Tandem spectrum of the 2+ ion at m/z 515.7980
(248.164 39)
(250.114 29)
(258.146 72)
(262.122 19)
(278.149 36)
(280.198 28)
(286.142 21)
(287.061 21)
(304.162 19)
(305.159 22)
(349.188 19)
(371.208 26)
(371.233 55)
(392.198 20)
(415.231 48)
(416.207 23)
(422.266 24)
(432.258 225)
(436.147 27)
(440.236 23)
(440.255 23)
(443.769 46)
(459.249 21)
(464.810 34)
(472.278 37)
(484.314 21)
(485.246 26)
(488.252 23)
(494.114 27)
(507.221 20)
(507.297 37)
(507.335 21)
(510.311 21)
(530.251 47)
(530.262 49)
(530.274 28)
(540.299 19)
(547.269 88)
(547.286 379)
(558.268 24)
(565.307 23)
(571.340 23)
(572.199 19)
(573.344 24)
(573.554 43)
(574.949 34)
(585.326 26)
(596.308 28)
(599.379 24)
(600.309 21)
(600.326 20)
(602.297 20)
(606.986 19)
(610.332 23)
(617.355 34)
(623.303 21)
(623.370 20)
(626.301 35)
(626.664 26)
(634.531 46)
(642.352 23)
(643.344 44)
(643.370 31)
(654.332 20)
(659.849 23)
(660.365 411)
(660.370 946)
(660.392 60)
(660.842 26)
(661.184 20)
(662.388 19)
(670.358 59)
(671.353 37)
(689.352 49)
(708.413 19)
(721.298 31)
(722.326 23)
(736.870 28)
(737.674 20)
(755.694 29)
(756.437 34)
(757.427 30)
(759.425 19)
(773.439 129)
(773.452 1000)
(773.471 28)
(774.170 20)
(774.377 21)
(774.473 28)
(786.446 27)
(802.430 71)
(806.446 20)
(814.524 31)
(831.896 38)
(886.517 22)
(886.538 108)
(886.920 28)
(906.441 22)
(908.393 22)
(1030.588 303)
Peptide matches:
* SGIILDKER (0.99)
PTMs: none | Chemical formula: C44H79N13O15 | Precursor error: -0.4 ppm | Explained intensity: 54% | Bond coverage: 6 of 8 | Source protein: 3-oxoacyl-[acyl-carrier-protein] synthase 1 (D1632_00815, A0A3M7LEP5) | Position in protein: 33-41 | Stretches of unproven order: S1-G2, E8-R9
Assigned peaks: 304.162: y2, 432.258: y3, 547.286: y4, 660.370: y5, 773.452: y6, 886.538: y7, 443.769: y7^2, 258.146: b3, 371.233: b4, 484.314: b5, 415.231: y3-17, 530.262: y4-17, 642.352: y5-18, 643.344: y5-17, 1030.588: precursor

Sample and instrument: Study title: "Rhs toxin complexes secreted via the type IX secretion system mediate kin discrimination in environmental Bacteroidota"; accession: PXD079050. The sample was obtained from Chryseobacterium nematophagum. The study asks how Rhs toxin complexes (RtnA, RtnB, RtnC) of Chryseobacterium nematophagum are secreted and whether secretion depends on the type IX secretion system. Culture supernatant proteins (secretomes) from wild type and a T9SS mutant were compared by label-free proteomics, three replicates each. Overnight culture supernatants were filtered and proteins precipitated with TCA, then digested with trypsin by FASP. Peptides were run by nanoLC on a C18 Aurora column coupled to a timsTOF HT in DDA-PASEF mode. Experimental condition: material: culture supernatant (secreted proteins); time: overnight culture; extract: TCA precipitation. Protease: trypsin. The measurements were made on timsTOF HT.